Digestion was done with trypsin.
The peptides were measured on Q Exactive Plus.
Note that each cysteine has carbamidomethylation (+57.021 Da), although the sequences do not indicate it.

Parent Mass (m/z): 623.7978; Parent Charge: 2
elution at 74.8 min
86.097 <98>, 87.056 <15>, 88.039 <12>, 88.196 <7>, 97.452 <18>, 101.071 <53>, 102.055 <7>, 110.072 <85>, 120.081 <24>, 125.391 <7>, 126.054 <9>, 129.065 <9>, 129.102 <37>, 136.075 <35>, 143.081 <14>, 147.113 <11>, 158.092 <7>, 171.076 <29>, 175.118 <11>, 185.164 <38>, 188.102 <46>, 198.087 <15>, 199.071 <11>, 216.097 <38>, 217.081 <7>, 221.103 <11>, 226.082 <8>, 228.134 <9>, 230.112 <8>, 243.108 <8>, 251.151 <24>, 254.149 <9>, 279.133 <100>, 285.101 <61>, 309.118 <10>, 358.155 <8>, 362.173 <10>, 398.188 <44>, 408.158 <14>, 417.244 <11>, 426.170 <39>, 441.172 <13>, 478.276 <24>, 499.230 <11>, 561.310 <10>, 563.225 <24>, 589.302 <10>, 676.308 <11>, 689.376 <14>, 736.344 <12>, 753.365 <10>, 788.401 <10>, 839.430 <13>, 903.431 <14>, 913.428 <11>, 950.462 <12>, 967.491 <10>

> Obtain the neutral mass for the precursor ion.
A neutral mass of 1245.581 Da follows from (m/z − 1.00728) × 2.

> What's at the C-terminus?
Tyrosine, i.e. Y.

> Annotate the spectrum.
y(2) +PY: 279.133
y(3) +M(+15.99): 426.170
y(4) +H: 563.225
y(5) +L: 676.308
y(7) +NL: 903.431
b(2) +NT: 216.097
y(3)-H2O: 408.158
y(4)-CH4SO: 499.230
y(8)-CH4SO: 967.491
b(2)-H2O: 198.087
b(2)-NH3: 199.071
b(4)-NH3: 441.172
a(1): 87.056
a(2): 188.102
int. NL: 228.134
int. TQ: 230.112
int. QN: 243.108
int. LH: 251.151
int. HM(+15.99): 285.101
int. NLLH: 478.276
imm(L/I): 86.097
imm(Q): 101.071
imm(H): 110.072
imm(Y): 136.075

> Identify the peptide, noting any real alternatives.
#1 NTQNLLHM(+15.99)PY (confidence 95%)

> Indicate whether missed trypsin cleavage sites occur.
No missed sites.

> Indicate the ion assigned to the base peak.
The peak at m/z 279.133 is the ion y(2), which here means the last 2 residues (PY), charge 1+.

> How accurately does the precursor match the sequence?
The calculated m/z is 623.7979, so the error is -0.1 ppm.